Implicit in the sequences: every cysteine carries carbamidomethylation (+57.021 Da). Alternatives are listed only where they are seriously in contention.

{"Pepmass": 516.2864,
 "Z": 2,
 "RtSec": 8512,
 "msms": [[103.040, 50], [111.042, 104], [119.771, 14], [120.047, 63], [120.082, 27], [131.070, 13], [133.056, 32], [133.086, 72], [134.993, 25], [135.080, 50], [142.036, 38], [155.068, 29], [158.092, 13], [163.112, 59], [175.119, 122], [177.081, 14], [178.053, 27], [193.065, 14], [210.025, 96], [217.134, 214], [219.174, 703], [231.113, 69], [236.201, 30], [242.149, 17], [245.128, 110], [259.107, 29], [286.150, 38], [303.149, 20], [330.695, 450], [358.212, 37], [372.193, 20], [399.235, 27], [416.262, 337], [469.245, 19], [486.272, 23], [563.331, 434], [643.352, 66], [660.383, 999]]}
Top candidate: [-17.0265]-QFLPFLQR
Est. probability: 99%
PTMs: cyclisation to pyroglutamate on the N-terminus; Monoisotopic mass: 1030.5600 Da; Mass error: -1.7 ppm; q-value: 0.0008; Neutral mass: 1030.558 Da
Peak assignments: 120.08: Imm-F; 158.09: y1-NH3; 175.12: y1; 217.13: int PF-CO; 231.11: a2; 242.15: int LQ; 245.13: int PF; 259.11: b2; 286.15: y2-NH3; 330.70: y5++; 358.21: int FLP; 372.19: b3; 399.24: y3-NH3; 416.26: y3; 469.25: b4; 486.27: int PFLQ; 563.33: y4; 643.35: y5-NH3; 660.38: y5

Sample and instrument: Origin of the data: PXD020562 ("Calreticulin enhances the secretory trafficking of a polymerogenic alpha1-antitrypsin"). Taxon: Homo sapiens. GFP-Trap pull-down of eYFP-ATZ from cross-linked Huh7.5 lysates; on-bead reduction, alkylation (chloroacetamide) and trypsin digestion; C18 desalting; nanoLC (PepMap C18 50 cm, 180 min) with DDA CID on Orbitrap Fusion or Q Exactive HF. Sample conditions: strain: Huh7.5; material: hepatoma cells; treatment: transfected with eYFP-ATZ; extract: GFP-Trap pull-down of eYFP-ATZ. The protease used was trypsin. The fragmentation method was HCD.